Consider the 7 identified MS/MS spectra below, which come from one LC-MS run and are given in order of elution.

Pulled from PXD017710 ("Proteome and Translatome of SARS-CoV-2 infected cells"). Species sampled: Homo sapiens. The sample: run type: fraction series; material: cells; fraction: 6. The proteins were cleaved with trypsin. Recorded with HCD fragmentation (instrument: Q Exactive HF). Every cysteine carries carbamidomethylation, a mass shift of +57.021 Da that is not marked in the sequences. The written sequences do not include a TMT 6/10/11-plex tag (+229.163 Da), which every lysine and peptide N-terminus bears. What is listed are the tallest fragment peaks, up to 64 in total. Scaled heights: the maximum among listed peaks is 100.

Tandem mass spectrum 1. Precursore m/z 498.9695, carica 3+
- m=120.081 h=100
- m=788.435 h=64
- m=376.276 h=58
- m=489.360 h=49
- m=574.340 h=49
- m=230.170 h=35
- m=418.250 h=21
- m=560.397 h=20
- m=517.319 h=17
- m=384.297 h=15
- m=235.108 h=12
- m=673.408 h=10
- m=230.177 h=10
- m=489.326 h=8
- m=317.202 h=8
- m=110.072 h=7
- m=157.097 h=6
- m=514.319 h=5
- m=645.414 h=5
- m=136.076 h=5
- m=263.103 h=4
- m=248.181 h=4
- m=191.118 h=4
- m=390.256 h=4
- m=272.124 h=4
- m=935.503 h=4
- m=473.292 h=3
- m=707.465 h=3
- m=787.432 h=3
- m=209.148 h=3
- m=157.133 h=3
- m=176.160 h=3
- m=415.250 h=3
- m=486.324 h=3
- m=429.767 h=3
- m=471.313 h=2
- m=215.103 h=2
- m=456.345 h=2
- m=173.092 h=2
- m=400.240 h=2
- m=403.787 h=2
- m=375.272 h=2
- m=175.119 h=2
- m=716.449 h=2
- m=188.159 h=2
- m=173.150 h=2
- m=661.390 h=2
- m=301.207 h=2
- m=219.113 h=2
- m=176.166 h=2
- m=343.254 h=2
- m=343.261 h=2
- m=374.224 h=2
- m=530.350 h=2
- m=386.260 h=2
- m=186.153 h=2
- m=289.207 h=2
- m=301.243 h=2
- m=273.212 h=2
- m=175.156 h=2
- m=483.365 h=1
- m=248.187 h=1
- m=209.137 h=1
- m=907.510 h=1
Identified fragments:
120.081  Imm-F
157.097  int(VG)
191.118  int(FA-CO)
215.103  int(VD)
219.113  int(FA)
230.170  cleaved tag
235.108  int(DF-CO)
263.103  int(DF)
272.124  int(GVD)
289.207  a1
317.202  b1
376.276  y1
390.256  a2
400.240  b2-H2O
418.250  b2
489.326  a3
489.360  y2
517.319  b3
560.397  y3
574.340  b4
645.414  a5
673.408  b5
707.465  y4
788.435  b6
907.510  a7
935.503  b7
Peptide call: STVGVDFALK, near certain
Monoisotopic mass: 1493.8859 Da
Share of listed intensity explained: 81%
Protein match: Ras-related protein Rab-7L1 (RAB29, O14966)

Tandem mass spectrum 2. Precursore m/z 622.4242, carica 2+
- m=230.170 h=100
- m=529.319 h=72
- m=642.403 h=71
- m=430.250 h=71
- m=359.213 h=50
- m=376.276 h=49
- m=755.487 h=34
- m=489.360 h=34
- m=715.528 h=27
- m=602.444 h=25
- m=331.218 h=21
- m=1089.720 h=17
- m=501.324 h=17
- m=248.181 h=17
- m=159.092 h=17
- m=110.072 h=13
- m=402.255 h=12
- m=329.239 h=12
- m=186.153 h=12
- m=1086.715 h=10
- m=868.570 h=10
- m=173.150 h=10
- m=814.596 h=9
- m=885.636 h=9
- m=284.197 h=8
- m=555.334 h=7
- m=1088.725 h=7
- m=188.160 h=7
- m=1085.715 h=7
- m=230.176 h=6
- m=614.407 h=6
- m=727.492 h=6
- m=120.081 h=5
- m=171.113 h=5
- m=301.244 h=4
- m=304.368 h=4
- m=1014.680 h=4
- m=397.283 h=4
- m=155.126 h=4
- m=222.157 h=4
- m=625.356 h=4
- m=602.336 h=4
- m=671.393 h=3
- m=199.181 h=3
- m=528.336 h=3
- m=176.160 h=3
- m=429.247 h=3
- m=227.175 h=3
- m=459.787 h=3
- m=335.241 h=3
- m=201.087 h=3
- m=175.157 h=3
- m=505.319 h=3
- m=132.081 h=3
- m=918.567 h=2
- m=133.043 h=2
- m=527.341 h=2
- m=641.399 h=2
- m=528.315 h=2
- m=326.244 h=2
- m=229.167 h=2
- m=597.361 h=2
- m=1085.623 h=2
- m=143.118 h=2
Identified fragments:
143.118  int(AV-CO)
171.113  int(AV)
199.181  int(LL-CO)
227.175  int(LL)
230.170  cleaved tag
284.197  int(AVL)
326.244  int(VLL)
331.218  a1
359.213  b1
376.276  y1
397.283  int(AVLL)
402.255  a2
430.250  b2
489.360  y2
501.324  a3
529.319  b3
602.444  y3
614.407  a4
642.403  b4
715.528  y4
727.492  a5
755.487  b5
814.596  y5
868.570  b6
885.636  y6
Peptide call: EAVLLLK, near certain
Monoisotopic mass: 1242.8317 Da
Share of listed intensity explained: 75%
Protein match: Large ribosomal subunit protein uL4 (RPL4, P36578)

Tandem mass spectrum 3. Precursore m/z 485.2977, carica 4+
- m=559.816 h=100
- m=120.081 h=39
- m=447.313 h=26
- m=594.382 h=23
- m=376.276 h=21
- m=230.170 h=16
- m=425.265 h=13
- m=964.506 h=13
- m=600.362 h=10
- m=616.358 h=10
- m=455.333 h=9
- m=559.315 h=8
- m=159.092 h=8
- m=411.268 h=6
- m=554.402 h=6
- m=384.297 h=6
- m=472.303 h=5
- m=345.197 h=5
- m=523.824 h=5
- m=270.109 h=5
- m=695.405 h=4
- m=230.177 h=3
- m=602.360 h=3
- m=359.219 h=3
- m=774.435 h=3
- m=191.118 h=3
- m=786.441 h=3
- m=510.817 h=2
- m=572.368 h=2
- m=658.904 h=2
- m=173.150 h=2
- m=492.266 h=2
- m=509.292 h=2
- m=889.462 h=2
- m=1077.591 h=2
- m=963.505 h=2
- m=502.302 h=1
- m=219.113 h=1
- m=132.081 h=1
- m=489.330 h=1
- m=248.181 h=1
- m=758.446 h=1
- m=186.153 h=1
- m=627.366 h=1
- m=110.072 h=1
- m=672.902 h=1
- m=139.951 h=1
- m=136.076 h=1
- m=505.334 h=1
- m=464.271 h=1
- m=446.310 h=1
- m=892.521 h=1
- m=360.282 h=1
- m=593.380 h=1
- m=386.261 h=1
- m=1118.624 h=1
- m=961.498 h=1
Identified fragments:
120.081  Imm-F
191.118  int(FA-CO)
219.113  int(FA)
230.170  cleaved tag
270.109  int(PGD)
345.197  b1
376.276  y1
425.265  b3++
447.313  y2
464.271  a2
492.266  b2
502.302  b5++
505.334  int(FK)
559.816  b6++
594.382  y3
616.358  b7++
627.366  int(KPGD)
672.902  b8++
1118.624  b6
Peptide call: DFKPGDLIFAK, near certain
Monoisotopic mass: 1937.1595 Da
Share of listed intensity explained: 68%
Protein match: PC4 and SFRS1-interacting protein (PSIP1, O75475)

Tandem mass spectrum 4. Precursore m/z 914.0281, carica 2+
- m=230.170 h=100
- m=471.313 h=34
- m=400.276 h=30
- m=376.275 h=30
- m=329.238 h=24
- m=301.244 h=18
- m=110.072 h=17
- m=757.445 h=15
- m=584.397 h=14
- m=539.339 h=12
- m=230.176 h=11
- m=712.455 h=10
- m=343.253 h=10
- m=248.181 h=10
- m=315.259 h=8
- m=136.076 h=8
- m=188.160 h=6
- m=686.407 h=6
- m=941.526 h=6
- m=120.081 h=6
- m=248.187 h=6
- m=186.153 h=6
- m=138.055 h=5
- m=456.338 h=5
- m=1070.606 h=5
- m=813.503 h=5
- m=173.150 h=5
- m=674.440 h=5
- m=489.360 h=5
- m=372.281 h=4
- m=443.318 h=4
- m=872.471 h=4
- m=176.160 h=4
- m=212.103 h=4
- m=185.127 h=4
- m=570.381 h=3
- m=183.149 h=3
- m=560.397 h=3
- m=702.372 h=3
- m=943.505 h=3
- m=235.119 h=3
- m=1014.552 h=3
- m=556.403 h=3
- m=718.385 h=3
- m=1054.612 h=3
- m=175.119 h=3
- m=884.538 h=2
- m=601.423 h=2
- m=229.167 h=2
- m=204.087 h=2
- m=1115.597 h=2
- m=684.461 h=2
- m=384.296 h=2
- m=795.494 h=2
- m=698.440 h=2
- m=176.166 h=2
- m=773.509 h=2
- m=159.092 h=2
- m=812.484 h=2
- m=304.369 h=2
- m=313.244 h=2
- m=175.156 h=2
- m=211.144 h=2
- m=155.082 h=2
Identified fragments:
120.081  Imm-F
136.076  Imm-Y
185.127  int(AL)
230.170  cleaved tag
301.244  a1
329.238  b1
372.281  a2
376.275  y1
400.276  b2
443.318  a3
471.313  b3
539.339  y2
556.403  a4
584.397  b4
684.461  a5
686.407  y3
712.455  b5
757.445  y4
795.494  b6-H2O
813.503  b6
872.471  y5
884.538  b7
943.505  y6
1014.552  y7
1070.606  b9
1115.597  y8
Peptide call: VAALQTAADAFYK, near certain
Monoisotopic mass: 1826.0344 Da
Share of listed intensity explained: 68%
Protein match: Vacuolar protein sorting-associated protein 16 homolog (VPS16, Q9H269)

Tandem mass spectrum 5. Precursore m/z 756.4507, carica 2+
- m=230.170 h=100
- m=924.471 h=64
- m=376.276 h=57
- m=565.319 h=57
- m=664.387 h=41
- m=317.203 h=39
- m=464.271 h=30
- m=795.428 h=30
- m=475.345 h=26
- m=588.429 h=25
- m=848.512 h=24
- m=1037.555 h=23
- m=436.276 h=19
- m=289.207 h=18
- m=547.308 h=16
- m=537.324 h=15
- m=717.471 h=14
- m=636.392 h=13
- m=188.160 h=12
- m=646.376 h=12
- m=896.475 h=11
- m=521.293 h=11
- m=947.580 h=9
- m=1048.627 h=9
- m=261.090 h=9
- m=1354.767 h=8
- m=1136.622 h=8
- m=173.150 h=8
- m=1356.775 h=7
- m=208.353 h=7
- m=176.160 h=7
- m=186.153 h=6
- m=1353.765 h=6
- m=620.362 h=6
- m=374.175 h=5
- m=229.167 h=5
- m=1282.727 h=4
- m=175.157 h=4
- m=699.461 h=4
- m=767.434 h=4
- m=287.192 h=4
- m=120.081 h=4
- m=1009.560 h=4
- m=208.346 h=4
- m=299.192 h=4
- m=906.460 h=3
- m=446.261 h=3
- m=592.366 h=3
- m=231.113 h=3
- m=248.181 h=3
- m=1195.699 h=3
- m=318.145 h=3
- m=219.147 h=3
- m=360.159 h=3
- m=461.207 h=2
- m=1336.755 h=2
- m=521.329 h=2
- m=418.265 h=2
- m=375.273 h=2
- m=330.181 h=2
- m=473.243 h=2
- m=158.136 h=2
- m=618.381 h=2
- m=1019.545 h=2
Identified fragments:
120.081  Imm-F
230.170  cleaved tag
261.090  int(ME)
289.207  a1
317.203  b1
360.159  int(VME)
374.175  int(MEL)
376.276  y1
436.276  a2
446.261  b2-H2O
461.207  int(TVME)
464.271  b2
473.243  int(VMEL)
475.345  y2
537.324  a3
547.308  b3-H2O
565.319  b3
588.429  y3
636.392  a4
646.376  b4-H2O
664.387  b4
699.461  y4-H2O
717.471  y4
767.434  a5
795.428  b5
848.512  y5
896.475  a6
906.460  b6-H2O
924.471  b6
947.580  y6
1009.560  a7
1019.545  b7-H2O
1037.555  b7
1048.627  y7
1136.622  b8
1195.699  y8
Peptide call: SFTVMELVK, near certain
Monoisotopic mass: 1510.8835 Da
Share of listed intensity explained: 84%
Protein match: Endoribonuclease LACTB2 (LACTB2, Q53H82)

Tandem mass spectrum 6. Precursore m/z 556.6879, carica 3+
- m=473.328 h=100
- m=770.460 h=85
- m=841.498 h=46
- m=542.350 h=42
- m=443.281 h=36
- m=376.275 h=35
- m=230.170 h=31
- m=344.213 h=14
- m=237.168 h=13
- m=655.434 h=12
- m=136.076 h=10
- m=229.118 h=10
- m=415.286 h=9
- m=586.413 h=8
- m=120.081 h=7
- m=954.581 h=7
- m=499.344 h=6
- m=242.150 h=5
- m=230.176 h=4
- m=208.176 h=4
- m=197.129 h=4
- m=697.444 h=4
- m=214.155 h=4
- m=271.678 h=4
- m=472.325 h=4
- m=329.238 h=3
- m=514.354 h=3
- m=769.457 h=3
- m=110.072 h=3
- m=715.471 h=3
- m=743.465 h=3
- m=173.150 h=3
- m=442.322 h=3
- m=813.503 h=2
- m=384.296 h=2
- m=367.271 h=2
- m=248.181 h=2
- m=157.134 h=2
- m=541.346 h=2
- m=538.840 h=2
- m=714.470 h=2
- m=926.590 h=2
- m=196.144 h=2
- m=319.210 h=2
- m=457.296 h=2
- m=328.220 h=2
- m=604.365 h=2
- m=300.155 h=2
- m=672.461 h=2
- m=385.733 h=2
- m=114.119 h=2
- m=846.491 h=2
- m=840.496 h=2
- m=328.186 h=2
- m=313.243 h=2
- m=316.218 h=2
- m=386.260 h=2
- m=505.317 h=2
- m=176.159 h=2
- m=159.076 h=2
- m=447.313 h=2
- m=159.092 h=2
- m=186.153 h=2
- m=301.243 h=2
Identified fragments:
214.155  int(LQ-CO)
229.118  int(LD)
230.170  cleaved tag
237.168  y2++
242.150  int(LQ)
300.155  int(LDA)
316.218  a1
328.186  int(VLD)
344.213  b1
376.275  y1
415.286  a2
443.281  b2
473.328  y2
514.354  a3
542.350  b3
586.413  y3
655.434  b4
697.444  y4-NH3
714.470  y4
770.460  b5
813.503  a6
841.498  b6
926.590  a7
954.581  b7
Peptide call: NVVLDALQLPK, near certain
Monoisotopic mass: 1667.0387 Da
Share of listed intensity explained: 81%
Protein match: F-box/LRR-repeat protein 18 (FBXL18, Q96ME1)

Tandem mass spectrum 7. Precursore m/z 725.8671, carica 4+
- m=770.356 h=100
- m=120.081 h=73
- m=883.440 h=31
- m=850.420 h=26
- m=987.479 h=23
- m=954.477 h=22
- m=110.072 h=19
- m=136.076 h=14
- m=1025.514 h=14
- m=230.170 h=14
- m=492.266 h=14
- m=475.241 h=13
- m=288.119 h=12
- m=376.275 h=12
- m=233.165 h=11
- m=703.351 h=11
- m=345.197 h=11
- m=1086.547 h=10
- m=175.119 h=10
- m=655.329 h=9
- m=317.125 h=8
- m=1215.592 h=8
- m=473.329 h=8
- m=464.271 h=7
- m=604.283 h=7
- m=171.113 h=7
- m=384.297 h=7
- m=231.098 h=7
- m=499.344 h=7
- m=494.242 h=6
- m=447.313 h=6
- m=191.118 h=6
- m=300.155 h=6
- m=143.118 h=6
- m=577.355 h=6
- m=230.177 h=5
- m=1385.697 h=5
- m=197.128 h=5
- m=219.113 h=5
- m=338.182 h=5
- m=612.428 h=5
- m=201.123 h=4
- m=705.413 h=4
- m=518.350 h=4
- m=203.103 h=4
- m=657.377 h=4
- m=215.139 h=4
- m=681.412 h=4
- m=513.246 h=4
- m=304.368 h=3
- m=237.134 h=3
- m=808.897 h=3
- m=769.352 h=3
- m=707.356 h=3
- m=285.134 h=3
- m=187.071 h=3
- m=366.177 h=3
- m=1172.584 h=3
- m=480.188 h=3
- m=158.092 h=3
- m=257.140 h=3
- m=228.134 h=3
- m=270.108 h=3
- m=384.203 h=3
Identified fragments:
110.072  Imm-H
120.081  Imm-F
136.076  Imm-Y
143.118  int(GL-CO)
158.092  y1-NH3
171.113  int(GL)
175.119  y1
187.071  int(EG)
191.118  int(AF-CO)
197.128  int(IT-H2O)
203.103  int(TE-CO)
215.139  int(IT)
219.113  int(AF)
230.170  cleaved tag
231.098  int(TE)
237.134  int(VH)
257.140  int(HF-CO)
270.108  int(TEG-H2O)
285.134  int(HF)
288.119  int(TEG)
300.155  int(DLA)
338.182  y2
345.197  b1
366.177  int(EVH)
384.203  int(VHF)
464.271  a2
475.241  y3
492.266  b2
494.242  y7++
513.246  int(EVHF)
604.283  y4
655.329  b3
703.351  y5
770.356  b4
850.420  y6
883.440  b5
954.477  b6
987.479  y7
1025.514  b7
1086.547  y8
1172.584  b8
1215.592  y9
1385.697  y11
Peptide call: DFYDLAAFITEGLEVHFVEHYR, near certain
Monoisotopic mass: 2899.4384 Da
Share of listed intensity explained: 83%
Protein match: Lon protease homolog, mitochondrial (LONP1, P36776)